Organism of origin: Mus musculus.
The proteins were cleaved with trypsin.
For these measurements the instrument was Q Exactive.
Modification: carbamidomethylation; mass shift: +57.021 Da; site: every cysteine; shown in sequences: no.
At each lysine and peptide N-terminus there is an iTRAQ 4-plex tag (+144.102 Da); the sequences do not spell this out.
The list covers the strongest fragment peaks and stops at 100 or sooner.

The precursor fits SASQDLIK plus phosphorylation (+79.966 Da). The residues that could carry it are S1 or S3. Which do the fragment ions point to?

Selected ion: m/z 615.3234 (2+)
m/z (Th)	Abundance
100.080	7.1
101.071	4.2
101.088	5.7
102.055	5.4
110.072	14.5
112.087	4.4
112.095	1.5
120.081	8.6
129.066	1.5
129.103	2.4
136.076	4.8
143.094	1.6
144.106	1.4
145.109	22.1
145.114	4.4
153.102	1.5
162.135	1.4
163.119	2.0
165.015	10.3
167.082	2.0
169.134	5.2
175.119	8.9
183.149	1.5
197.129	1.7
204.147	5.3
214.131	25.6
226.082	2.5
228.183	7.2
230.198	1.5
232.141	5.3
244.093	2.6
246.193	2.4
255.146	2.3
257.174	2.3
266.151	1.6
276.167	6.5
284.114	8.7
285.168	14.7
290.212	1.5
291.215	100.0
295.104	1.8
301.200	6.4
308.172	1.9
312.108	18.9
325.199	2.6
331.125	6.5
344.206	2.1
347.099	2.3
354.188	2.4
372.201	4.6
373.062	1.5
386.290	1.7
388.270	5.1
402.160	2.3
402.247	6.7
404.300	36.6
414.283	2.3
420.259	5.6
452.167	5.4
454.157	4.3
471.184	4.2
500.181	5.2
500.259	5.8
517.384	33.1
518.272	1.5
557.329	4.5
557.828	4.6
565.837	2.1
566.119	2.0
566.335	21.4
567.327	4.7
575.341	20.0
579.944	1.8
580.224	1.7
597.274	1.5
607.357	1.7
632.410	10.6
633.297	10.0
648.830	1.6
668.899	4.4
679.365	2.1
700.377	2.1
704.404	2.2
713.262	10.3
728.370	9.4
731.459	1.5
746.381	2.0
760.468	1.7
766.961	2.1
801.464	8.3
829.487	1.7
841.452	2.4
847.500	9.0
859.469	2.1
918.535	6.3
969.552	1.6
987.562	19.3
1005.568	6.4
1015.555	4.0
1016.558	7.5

S[Phospho]ASQDLIK, with S1 as the site. Localization to S1 is in line with b1 at 312.108, y6 at 847.500 and y7 at 918.535; localization to S3 is not.

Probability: 0.99
Fragment ions: 101.071 is immonium Q | 145.109 is intact tag | 244.093 is int(QD) | 284.114 is a1 | 285.168 is b2-H3PO4 | 291.215 is y1 | 312.108 is b1 | 331.125 is int(SQD) | 372.201 is b3-H3PO4 | 386.290 is y2-H2O | 402.160 is int(ASQD) | 404.300 is y2 | 452.167 is b3-H2O | 500.259 is b4-H3PO4 | 517.384 is y3 | 566.335 is parent-H3PO4²⁺ | 580.224 is b4-H2O | 632.410 is y4 | 713.262 is b5 | 728.370 is b6-H3PO4 | 760.468 is y5 | 829.487 is y6-H2O | 841.452 is b7-H3PO4 | 847.500 is y6 | 918.535 is y7